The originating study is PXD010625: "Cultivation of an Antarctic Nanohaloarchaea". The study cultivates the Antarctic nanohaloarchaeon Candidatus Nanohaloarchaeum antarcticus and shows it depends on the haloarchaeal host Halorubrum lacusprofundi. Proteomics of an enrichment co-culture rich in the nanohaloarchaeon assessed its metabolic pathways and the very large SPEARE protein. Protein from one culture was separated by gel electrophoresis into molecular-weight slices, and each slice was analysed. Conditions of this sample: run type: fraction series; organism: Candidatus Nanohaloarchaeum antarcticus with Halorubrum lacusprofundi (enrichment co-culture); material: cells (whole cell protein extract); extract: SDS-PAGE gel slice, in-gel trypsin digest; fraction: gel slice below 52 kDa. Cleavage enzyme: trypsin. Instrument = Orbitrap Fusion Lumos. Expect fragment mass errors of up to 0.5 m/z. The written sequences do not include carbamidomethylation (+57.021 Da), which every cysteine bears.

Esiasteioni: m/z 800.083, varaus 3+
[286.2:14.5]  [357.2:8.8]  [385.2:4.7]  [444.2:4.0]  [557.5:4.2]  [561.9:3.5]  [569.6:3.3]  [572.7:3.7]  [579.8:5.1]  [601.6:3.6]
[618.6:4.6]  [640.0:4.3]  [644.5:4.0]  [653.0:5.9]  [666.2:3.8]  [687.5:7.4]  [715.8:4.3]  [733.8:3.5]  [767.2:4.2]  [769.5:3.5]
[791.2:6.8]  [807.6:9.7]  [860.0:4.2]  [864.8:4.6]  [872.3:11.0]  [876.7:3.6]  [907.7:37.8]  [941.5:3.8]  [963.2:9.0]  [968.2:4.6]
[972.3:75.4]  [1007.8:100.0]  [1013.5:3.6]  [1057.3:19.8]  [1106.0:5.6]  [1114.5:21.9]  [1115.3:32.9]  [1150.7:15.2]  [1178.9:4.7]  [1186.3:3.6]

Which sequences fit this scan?
VADVAEAEALVSWVRDNEGVLR, near certain

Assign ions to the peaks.
444.2 y4
687.5 y6
807.6 y14²⁺
872.3 y15²⁺
907.7 y16²⁺
972.3 y17²⁺
1007.8 y18²⁺
1057.3 y19²⁺
1114.5 y20²⁺
286.2 b3
385.2 b4
963.2 y17-H2O²⁺
357.2 a4